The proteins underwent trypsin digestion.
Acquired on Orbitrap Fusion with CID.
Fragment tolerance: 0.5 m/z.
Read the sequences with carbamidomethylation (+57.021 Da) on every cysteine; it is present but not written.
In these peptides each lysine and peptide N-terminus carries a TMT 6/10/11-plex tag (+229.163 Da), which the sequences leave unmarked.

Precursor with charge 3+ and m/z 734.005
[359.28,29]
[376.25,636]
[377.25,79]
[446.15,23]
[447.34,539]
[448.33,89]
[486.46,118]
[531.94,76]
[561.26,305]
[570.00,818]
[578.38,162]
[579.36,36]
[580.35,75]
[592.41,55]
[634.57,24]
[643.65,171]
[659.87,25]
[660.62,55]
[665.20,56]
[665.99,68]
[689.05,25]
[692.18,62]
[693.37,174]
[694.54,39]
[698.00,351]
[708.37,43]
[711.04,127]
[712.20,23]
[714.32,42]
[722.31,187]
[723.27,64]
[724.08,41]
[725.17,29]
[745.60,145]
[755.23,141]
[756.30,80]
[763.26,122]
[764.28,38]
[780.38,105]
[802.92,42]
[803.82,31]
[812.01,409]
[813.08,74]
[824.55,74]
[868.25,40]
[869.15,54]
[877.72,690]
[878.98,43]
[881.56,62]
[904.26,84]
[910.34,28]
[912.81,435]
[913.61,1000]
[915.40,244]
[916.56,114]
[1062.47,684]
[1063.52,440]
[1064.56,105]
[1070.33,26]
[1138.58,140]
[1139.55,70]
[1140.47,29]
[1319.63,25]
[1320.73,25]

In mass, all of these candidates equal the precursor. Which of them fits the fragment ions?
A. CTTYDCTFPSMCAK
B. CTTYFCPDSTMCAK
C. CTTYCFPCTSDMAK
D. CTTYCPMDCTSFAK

Selected: C, CTTYCFPCTSDMAK.

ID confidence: 99%
Identified fragments: 570.00 y8²⁺, 877.72 b12²⁺, 1062.47 b6, 376.25 y1, 447.34 y2, 1063.52 b6 iso1, 912.81 b13²⁺, 812.01 b11²⁺, 915.40 b5, 693.37 y4, 643.65 y9²⁺, 578.38 y3, 745.60 b10-H2O²⁺, 755.23 b4, 1138.58 y8, 711.04 b9²⁺, 916.56 b5 iso1, 780.38 y5, 448.33 y2 iso1, 756.30 b4 iso1, 377.25 y1 iso1, 580.35 b7²⁺, 1139.55 y8 iso1, 881.56 y6, 592.41 b3, 802.92 b11-H2O²⁺, 694.54 y4 iso1, 579.36 y3 iso1, 359.28 y1-NH3, 1319.63 b8, 1320.73 b8 iso1